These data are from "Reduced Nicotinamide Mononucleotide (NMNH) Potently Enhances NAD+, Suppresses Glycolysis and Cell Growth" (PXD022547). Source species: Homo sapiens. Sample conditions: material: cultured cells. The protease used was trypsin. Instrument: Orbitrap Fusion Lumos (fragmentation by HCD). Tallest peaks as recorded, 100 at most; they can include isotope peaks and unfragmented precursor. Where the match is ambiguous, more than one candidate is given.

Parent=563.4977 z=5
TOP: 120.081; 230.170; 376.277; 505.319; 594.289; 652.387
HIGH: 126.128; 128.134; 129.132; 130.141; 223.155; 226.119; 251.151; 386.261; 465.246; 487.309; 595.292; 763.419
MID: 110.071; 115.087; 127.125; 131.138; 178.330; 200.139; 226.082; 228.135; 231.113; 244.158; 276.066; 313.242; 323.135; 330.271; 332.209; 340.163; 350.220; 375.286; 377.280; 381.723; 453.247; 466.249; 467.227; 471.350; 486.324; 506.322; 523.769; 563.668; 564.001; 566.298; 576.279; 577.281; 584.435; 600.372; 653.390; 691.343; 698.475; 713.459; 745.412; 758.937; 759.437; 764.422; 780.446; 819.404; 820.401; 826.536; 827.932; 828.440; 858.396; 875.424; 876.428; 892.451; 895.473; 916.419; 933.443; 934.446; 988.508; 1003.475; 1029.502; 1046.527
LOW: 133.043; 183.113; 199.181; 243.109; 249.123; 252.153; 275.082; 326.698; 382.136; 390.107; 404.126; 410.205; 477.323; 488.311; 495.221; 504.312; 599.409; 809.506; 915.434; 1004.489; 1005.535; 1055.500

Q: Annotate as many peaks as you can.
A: y1 = 376.277, y2 = 505.319, y3 = 652.387, y3^2 = 326.698, y4 = 780.446, y5 = 895.473, y6 = 1055.500, y9^2 = 827.932, b2 = 251.151, b3 = 350.220, b4 = 465.246, b5 = 594.289, b6 = 691.343, b7 = 819.404, b7^2 = 410.205, b8 = 933.443, b8^2 = 467.227, b9 = 1046.527, b9^2 = 523.769, b11^2 = 758.937, y2-H2O = 487.309, y2-H2O^2 = 244.158, y4-NH3 = 763.419, y4-H2O^2 = 381.723, b3-H2O = 332.209, b5-H2O = 576.279, b8-H2O = 915.434, b8-NH3 = 916.419, b9-NH3 = 1029.502, a2 = 223.155, a5 = 566.298, internal NL-CO = 200.139, internal PQ = 226.119, internal NL = 228.135, internal QN = 243.109, internal NC[Carbamidomethyl] = 275.082, internal C[Carbamidomethyl]D = 276.066, internal PQN = 340.163, internal NC[Carbamidomethyl]D = 390.107, internal C[Carbamidomethyl]DQ = 404.126, internal PQNL = 453.247, internal IK[TMT6plex] = 471.350, internal K[TMT6plex]Q = 486.324, internal LIK[TMT6plex] = 584.435, internal IK[TMT6plex]Q = 599.409, internal NLIK[TMT6plex] = 698.475, imm. H = 110.071, imm. F = 120.081, imm. C(cam) = 133.043, intact tag = 230.170, reporter ion = 126.128, reporter ion = 127.125, reporter ion = 128.134, reporter ion = 129.132, reporter ion = 130.141, reporter ion = 131.138, b2 M+1 = 252.153, y1 M+1 = 377.280, b4 M+1 = 466.249, y2-H2O M+1 = 488.311, y2 M+1 = 506.322, b5-H2O M+1 = 577.281, b5 M+1 = 595.292, y3 M+1 = 653.390, b11^2 M+1 = 759.437, y4-NH3 M+1 = 764.422, b7 M+1 = 820.401, y9^2 M+1 = 828.440, b8 M+1 = 934.446

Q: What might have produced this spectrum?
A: HLVDEPQNLIK[TMT6plex]QNC[Carbamidomethyl]DQFEK[TMT6plex] - 0.99